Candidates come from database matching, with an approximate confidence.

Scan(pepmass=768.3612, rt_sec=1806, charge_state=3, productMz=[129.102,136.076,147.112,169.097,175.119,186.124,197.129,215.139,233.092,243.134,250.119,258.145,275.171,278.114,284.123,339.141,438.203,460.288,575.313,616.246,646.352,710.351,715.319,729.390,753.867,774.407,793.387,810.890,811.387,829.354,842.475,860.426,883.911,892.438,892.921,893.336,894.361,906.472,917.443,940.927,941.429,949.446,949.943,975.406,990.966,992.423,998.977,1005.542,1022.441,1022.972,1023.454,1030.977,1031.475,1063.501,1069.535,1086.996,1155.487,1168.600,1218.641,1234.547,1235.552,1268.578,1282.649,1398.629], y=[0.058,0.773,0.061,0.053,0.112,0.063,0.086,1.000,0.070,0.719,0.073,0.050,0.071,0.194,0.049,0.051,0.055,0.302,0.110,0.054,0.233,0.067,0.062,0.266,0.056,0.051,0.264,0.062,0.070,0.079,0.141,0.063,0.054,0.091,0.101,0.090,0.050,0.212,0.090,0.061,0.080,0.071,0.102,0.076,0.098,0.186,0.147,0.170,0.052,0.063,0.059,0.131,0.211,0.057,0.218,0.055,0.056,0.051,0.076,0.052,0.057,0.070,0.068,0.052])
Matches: {"LEYNYNSHNVYIM(ox)ADK(cam)QK": 0.90}
Modifications: oxidation on M13 and carbamidomethylation on K16 | Elemental formula: C101H151N27O33S | Theoretical neutral mass: 2302.0688 Da | Mass error: -3.1 ppm | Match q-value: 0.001 | From protein: Green fluorescent protein (GFP, P42212) | Organism: Aequorea victoria | Precursor neutral mass: 2302.062 Da | Residues whose order the peaks leave open: L1-E2, N4-Y5
Labelled peaks: y1+ 147.112 | y2+ 275.171 | y3+ 460.288 | y4+ 575.313 | y5+ 646.352 | y6+ 793.387 | y7+ 906.472 | y8+ 1069.535 | y9+ 1168.600 | y10+ 1282.649 | y11++ 710.351 | y12++ 753.867 | y13++ 810.890 | y15++ 949.446 | y16++ 1030.977 | b2+ 243.134 | b10+ 1234.547 | y1-H2O+ 129.102 | y2-NH3+ 258.145 | y6-CH4SO+ 729.390 | y7-CH4SO+ 842.475 | y10-CH4SO+ 1218.641 | y14-NH3++ 883.911 | y15-CH4SO++ 917.443 | y15-NH3++ 940.927 | y16-CH4SO++ 998.977 | y17-NH3++ 1086.996 | a2+ 215.139 | internal YN-CO 250.119 | internal YN 278.114 | internal NSH 339.141 | immonium Y 136.076 | y13++ isotope 811.387 | y15-NH3++ isotope 941.429 | y15++ isotope 949.943 | y16++ isotope 1031.475 | b10+ isotope 1235.552

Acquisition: The digesting enzyme was trypsin. The peptide ions were fragmented by HCD; the mass spectrometer was Q Exactive Plus.